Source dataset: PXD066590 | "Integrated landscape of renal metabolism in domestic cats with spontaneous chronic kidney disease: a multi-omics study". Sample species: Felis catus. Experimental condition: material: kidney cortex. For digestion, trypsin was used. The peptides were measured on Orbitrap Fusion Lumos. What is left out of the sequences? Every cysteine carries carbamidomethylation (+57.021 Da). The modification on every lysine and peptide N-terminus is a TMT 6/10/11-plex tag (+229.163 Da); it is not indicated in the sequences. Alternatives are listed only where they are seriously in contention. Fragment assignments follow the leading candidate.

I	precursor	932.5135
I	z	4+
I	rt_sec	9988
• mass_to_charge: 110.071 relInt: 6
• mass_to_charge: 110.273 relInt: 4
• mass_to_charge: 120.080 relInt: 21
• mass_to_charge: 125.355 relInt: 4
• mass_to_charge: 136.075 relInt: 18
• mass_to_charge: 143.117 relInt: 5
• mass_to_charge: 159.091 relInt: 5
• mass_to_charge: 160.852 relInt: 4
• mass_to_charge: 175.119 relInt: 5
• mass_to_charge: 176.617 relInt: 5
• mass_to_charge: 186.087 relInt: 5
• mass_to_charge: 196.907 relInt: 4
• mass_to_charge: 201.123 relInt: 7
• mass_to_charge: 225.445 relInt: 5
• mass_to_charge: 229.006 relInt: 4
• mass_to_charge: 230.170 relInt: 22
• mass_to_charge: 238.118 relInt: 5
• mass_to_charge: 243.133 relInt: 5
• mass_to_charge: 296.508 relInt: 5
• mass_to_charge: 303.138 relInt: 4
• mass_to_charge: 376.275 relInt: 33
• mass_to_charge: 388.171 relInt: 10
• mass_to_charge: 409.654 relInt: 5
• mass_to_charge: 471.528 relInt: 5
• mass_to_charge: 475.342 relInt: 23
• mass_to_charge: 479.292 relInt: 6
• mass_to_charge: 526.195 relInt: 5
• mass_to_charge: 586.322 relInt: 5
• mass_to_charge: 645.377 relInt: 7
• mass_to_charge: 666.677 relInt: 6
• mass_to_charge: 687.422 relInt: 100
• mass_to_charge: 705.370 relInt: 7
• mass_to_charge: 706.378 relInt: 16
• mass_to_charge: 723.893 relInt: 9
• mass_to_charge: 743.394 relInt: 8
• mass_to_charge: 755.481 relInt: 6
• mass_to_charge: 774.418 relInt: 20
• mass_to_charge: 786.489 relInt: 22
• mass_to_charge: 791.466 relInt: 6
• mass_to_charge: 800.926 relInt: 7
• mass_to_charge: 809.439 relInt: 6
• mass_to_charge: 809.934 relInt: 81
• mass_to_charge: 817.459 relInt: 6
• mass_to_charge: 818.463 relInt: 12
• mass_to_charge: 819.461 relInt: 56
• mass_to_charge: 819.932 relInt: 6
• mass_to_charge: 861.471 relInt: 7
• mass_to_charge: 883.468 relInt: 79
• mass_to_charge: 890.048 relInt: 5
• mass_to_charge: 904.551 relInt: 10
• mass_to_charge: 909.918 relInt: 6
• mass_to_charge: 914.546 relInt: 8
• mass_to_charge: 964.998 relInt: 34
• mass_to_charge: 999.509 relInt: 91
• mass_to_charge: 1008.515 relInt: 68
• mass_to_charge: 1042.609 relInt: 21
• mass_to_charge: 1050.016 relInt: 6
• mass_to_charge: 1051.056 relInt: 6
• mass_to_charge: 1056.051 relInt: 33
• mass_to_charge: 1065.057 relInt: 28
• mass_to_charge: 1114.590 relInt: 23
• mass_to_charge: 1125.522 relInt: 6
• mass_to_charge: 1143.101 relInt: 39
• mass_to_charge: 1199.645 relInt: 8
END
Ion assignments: {"376.275": "y1", "475.342": "y2", "687.422": "y4", "786.489": "y5", "914.546": "y6", "1042.609": "y8", "723.893": "b11^2", "774.418": "b12^2", "809.934": "b13^2", "883.468": "b14^2", "964.998": "b15^2", "1008.515": "b16^2", "1065.057": "b17^2", "1114.590": "b18^2", "1143.101": "b19^2", "1199.645": "b20^2", "800.926": "b13-18^2", "999.509": "b16-18^2", "1056.051": "b17-18^2", "201.123": "int. SL", "243.133": "int. LE", "120.080": "immonium F", "136.075": "immonium Y", "230.170": "cleaved tag"}
Assignment: ASLDRPFTSLETAFYSIVGLSSLGAQVPDVK
Confidence: 0.99
PTMs: only the fixed ones | Molecular formula: C164[13C]8H274N38[15N]2O51 | Theoretical neutral mass: 3726.0286 Da | Error: -1.0 ppm | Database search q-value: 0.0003 | Neutral mass: 3726.025 Da | Order not shown by the fragments: A1-E11, S21-L23, G24-A25, P28-D29